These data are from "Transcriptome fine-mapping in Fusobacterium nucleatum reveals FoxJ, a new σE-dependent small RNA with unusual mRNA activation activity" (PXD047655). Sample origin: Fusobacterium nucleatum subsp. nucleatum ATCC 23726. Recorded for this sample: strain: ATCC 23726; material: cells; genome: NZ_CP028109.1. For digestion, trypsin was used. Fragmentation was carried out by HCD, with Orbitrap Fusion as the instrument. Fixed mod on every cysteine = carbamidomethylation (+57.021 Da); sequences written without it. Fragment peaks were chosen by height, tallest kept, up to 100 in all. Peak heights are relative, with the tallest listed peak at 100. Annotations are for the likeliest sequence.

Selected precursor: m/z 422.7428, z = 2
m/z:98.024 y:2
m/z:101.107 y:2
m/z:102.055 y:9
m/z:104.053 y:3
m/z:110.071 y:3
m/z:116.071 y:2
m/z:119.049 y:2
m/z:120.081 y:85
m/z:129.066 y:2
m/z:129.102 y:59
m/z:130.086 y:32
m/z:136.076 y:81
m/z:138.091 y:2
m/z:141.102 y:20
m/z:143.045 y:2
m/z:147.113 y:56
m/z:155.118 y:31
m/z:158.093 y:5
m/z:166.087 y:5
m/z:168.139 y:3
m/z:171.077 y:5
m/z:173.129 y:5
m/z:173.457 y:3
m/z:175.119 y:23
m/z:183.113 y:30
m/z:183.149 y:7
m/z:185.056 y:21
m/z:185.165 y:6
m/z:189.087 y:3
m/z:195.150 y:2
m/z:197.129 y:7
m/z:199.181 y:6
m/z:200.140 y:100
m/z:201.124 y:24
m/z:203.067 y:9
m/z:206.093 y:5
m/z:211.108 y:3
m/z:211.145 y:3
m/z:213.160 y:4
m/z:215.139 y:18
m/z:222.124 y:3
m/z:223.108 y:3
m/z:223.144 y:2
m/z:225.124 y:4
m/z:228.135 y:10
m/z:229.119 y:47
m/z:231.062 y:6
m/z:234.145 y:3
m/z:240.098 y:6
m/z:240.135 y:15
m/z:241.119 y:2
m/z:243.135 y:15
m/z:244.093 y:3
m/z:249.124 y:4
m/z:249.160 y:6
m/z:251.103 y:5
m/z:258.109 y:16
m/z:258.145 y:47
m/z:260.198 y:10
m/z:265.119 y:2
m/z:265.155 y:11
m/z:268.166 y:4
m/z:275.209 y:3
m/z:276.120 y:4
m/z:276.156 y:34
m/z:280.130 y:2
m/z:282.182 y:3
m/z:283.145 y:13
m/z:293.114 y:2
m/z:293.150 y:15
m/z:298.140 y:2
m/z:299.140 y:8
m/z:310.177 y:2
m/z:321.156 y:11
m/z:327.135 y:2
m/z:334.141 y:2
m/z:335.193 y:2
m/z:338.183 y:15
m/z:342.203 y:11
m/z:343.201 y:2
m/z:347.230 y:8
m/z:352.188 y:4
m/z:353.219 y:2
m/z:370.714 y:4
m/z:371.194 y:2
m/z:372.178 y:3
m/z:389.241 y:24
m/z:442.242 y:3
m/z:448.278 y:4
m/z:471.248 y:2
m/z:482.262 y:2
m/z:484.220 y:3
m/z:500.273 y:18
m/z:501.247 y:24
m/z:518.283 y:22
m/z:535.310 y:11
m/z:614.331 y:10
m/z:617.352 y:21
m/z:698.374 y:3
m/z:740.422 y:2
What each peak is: 147.113 y1 +K, 276.156 y2 +E, 389.241 y3 +I, 518.283 y4 +E, 617.352 y5 +V, 228.135 b2 +NI, 698.374 b6, 129.102 y1-H2O, 130.086 y1-NH3, 258.145 y2-H2O, 500.273 y4-H2O, 211.108 b2-NH3, 310.177 b3-NH3, 200.140 a2, 342.203 IVE internal, 372.178 EIE internal, 471.248 VEIE internal, 101.107 imm. K, 102.055 imm. E
Rank 1: NIVEIEK [95%]
Molecular formula: C37H65N9O13
Theoretical neutral mass: 843.4702 Da
Matched intensity: 37%
Bond coverage: 5 of 6
Protein match: L,D-transpeptidase catalytic domain protein (HMPREF0397_0575, D5RBJ0)
Residues: 248-254
Organism: Fusobacterium nucleatum